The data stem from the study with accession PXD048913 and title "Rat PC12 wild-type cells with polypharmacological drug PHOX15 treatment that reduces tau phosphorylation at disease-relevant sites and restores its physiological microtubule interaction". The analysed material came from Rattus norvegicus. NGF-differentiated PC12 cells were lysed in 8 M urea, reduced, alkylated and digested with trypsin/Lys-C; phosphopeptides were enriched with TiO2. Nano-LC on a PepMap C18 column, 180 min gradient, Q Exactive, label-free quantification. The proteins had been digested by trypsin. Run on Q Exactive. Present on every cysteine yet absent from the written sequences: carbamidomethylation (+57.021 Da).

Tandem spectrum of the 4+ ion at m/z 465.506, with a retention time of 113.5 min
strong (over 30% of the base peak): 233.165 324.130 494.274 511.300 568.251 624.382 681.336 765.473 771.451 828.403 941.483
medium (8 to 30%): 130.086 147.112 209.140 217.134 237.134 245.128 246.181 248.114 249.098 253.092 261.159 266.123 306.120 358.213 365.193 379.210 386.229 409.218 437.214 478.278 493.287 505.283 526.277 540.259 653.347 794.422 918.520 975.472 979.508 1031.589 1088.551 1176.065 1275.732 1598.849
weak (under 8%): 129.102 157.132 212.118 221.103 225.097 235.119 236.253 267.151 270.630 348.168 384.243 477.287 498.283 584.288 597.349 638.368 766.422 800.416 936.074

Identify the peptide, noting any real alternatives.
FLADHPFLFFIQHVK, 0.99

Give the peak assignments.
233.165	a2
681.336	b6
771.451	y6
624.382	y5
494.274	y4-NH3
941.483	b8
511.300	y4
828.403	b7
324.130	int. ADH
918.520	y7
379.210	int. IQH
237.134	int. HV
217.134	int. PF-CO
493.287	y4-H2O
245.128	int. PF
1088.551	b9
261.159	b2
209.140	int. HV-CO
358.213	int. PFL
246.181	y2
253.092	int. DH
505.283	int. PFLF
1031.589	y8
526.277	int. FIQH
147.112	y1
130.086	y1-NH3
365.193	int. QHV
386.229	y6++
1275.732	y10
1598.849	y13
478.278	int. IQHV
437.214	int. LADH
266.123	int. QH
129.102	y1-H2O
225.097	int. DH-CO
235.119	int. HP
638.368	y10++
584.288	b5

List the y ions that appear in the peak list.
y1, y2, y4, y5, y6, y7, y8, y10 and y13.

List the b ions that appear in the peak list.
b2, b5, b6, b7, b8 and b9.